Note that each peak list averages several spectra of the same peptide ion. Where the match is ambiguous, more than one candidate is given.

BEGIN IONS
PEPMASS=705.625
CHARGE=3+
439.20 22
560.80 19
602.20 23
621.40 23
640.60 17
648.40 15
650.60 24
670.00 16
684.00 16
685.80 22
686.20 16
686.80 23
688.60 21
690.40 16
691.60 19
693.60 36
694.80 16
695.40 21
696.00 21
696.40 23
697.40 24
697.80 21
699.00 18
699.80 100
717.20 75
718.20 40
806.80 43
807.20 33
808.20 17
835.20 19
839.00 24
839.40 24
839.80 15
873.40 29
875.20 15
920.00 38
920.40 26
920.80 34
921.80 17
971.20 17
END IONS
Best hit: YIPEGM[Oxidation]QC[Carbamidomethyl]SC[Carbamidomethyl]GVDYYTR, 99%
Elemental formula: C89H131N23O31S3 | Calculated monoisotopic mass: 2113.8543 Da | Share of listed intensity explained: 34% | Bond coverage: 9 of 16 | Source protein: Rhodopsin (rho, P35359)
What each peak is:
| m/z | ion |
|---|---|
| 439.20 | y(3)+ |
| 602.20 | y(4)+ |
| 717.20 | y(5)+ |
| 873.40 | y(7)+ |
| 560.80 | y(9)++ |
| 806.80 | y(13)++ |
| 920.00 | y(15)++ |
| 835.20 | b(7)+ |
| 839.00 | b(14)++ |
| 971.20 | b(16)++ |
| 718.20 | y(5)+ isotope |

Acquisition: Sample origin: Danio rerio. Tandem mass spectra were obtained by CID. Fragment tolerance: 0.5 m/z.